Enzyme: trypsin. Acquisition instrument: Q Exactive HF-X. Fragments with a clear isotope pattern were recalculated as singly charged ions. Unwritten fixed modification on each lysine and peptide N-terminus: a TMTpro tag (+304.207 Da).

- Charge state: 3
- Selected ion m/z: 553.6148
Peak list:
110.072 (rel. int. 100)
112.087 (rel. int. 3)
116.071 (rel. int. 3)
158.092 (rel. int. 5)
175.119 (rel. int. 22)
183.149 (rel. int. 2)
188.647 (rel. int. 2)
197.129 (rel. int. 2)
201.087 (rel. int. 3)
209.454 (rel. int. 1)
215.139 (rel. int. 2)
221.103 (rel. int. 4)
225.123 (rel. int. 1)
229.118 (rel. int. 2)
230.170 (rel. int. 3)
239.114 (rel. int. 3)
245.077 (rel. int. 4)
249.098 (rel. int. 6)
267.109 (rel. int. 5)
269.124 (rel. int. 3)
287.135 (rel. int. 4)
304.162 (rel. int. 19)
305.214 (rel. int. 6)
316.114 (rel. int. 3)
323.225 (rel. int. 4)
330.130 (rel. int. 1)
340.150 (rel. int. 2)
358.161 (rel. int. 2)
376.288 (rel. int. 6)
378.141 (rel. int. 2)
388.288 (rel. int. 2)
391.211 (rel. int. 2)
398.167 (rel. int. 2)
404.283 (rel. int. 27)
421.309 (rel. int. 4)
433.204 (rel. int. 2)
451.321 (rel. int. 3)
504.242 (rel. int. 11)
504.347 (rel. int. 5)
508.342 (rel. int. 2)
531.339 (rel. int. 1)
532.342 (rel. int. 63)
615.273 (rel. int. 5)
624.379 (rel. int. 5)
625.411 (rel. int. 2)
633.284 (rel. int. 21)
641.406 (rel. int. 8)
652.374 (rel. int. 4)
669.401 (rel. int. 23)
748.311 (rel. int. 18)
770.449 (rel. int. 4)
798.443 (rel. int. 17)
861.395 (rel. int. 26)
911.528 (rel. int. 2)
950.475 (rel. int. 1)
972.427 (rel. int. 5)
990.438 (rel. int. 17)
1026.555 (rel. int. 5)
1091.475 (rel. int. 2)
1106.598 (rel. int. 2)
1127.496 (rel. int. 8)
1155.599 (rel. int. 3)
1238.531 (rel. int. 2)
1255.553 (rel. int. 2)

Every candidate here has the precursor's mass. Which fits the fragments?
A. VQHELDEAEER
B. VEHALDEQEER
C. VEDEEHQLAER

VQHELDEAEER, option A.

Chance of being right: 99%
Labelled peaks: 110.072 imm H; 112.087 imm R-NH3; 158.092 y1-NH3; 175.119 y1; 201.087 int(EA); 229.118 int(LD); 239.114 int(HE-CO); 245.077 int(DE); 249.098 int(HE-H2O); 267.109 int(HE); 287.135 y2-NH3; 304.162 y2; 305.214 whole tag; 316.114 int(DEA); 330.130 int(EAE); 340.150 int(ELD-H2O); 358.161 int(ELD); 376.288 a1; 391.211 b4-NH3++; 404.283 b1; 433.204 y3; 504.242 y4; 504.347 a2; 532.342 b2; 615.273 y5-H2O; 633.284 y5; 641.406 a3; 652.374 b3-NH3; 669.401 b3; 748.311 y6; 770.449 a4; 798.443 b4; 861.395 y7; 911.528 b5; 972.427 y8-H2O; 990.438 y8; 1026.555 b6; 1127.496 y9; 1155.599 b7; 1238.531 y10-NH3; 1255.553 y10